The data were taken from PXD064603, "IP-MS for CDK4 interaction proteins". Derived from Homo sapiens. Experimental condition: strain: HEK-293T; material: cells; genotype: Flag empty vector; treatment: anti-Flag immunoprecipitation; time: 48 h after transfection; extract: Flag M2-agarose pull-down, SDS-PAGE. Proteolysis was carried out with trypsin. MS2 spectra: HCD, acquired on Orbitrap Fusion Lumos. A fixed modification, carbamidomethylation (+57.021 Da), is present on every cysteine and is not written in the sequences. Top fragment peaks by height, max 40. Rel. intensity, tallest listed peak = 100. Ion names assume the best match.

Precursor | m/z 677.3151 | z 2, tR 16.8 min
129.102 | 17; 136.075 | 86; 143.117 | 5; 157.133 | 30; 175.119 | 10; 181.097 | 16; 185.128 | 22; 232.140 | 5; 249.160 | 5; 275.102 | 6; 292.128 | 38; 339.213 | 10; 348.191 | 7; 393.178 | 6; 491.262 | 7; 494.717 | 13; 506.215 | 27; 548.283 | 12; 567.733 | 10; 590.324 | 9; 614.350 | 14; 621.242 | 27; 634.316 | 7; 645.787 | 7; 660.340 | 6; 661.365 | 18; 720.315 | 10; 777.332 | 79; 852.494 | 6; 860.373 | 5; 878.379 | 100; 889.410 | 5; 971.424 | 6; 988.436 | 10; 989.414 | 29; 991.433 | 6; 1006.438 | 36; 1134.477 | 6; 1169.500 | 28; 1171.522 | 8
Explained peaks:
- Y immonium, 136.075
- a2, 157.133
- y1, 175.119
- b2, 185.128
- y2, 232.140
- int(YQ), 292.128
- b3, 348.191
- int(YQT), 393.178
- y9-H2O++, 494.717
- y4, 506.215
- y5, 621.242
- b6, 634.316
- y6, 720.315
- y7, 777.332
- y8-H2O, 860.373
- y8, 878.379
- y9-NH3, 989.414
- y9, 1006.438
- y10, 1169.500
Candidate: ALYQTGVDNCGR
How sure: almost certain
Matched intensity: 75%; Backbone bonds with an ion: 9 of 11; From protein: Ganglioside-induced differentiation-associated protein 2 (GDAP2, Q9NXN4); Location: 339-350; Stretches of unproven order: A1-L2, N9-C10